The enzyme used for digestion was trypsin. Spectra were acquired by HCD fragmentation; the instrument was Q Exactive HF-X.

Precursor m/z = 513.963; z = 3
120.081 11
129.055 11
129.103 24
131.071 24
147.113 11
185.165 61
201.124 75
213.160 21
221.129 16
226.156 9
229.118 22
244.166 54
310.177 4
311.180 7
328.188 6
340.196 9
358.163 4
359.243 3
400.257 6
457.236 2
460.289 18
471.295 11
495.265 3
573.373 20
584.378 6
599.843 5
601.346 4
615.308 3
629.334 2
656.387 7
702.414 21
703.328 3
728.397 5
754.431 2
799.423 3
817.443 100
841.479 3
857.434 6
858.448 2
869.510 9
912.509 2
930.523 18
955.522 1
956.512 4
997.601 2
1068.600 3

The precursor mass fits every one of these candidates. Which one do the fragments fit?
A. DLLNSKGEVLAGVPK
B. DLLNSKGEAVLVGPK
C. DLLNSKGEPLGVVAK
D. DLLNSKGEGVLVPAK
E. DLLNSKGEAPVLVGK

The answer is A, DLLNSKGEVLAGVPK. Matches (b and y ions) = 13 for A, 10 for B, 8 for C, 8 for D and 8 for E.

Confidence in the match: confident
Peaks accounted for:
147.113 → y1
244.166 → y2
400.257 → y4
471.295 → y5
584.378 → y6
869.510 → y9
997.601 → y10
599.843 → y12^2
656.387 → y13^2
229.118 → b2
728.397 → b7
857.434 → b8
956.512 → b9
129.103 → y1-H2O
226.156 → y2-H2O
201.124 → a2